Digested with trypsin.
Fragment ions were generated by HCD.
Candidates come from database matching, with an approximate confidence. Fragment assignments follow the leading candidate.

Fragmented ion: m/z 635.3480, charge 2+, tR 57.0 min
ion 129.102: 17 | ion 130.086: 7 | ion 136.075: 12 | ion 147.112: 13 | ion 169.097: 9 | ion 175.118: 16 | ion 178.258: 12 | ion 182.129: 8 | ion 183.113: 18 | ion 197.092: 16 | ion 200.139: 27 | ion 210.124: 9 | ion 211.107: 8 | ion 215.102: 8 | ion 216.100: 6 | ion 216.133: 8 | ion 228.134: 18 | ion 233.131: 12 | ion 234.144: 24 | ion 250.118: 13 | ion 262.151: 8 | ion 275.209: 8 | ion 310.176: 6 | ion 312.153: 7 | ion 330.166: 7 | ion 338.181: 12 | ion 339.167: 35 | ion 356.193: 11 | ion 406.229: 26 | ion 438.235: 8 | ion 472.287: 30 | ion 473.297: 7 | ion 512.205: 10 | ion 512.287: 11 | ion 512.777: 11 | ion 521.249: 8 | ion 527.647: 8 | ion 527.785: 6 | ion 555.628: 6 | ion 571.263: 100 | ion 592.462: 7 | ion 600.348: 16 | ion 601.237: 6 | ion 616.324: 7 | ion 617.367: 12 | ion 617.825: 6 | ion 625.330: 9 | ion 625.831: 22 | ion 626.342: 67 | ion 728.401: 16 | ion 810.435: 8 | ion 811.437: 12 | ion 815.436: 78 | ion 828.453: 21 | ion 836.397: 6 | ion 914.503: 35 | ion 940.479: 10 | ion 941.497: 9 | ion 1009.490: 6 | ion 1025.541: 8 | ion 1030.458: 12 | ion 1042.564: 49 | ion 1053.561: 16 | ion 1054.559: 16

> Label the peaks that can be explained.
175.118  y1 +R
262.151  y2 +S
472.287  y4 +PL
600.348  y5 +Q
728.401  y6 +Q
815.436  y7 +S
914.503  y8 +V
1042.564  y9 +Q
228.134  b2 +QV
356.193  b3 +Q
1025.541  y9-NH3
512.777  y9-H2O(2+)
210.124  b2-H2O
211.107  b2-NH3
338.181  b3-H2O
339.167  b3-NH3
438.235  b4-NH3
200.139  a2
626.342  precursor-H2O(2+)
216.100  int(SQ)

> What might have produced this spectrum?
#1 QVQVSQQPLSR	firm